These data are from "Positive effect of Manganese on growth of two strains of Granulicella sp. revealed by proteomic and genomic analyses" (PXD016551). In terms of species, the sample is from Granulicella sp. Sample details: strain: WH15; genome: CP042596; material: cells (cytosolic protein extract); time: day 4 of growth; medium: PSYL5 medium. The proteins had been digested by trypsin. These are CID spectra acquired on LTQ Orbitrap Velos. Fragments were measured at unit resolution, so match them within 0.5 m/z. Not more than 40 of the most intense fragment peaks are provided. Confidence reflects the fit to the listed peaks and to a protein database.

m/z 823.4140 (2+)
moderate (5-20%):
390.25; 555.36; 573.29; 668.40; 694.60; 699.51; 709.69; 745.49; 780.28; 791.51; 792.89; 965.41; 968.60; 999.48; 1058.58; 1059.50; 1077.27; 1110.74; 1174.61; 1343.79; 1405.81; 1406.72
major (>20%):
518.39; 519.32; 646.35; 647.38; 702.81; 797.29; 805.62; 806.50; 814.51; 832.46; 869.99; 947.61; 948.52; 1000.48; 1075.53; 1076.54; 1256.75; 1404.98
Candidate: IQTEVQDSVQQSQR (prob. 0.99)
Mods: none; Formula: C66H112N22O27; Intensity explained: 52%; Bonds covered: 10 of 13; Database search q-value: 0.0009; Neutral mass: 1644.813 Da; Order not shown by the fragments: I1-Q2, T3-E4, Q13-R14
Annotation: y3 390.25 | y4 518.39 | y5 646.35 | y5 isotope 647.38 | b6 699.51 | y12^2 702.81 | y6 745.49 | y7 832.46 | y8 947.61 | b9 1000.48 | y9-NH3 1058.58 | y9 1075.53 | y9 isotope 1076.54 | b10-H2O 1110.74 | y10 1174.61 | b11 1256.75 | b12 1343.79 | y12 1404.98 | y12 isotope 1405.81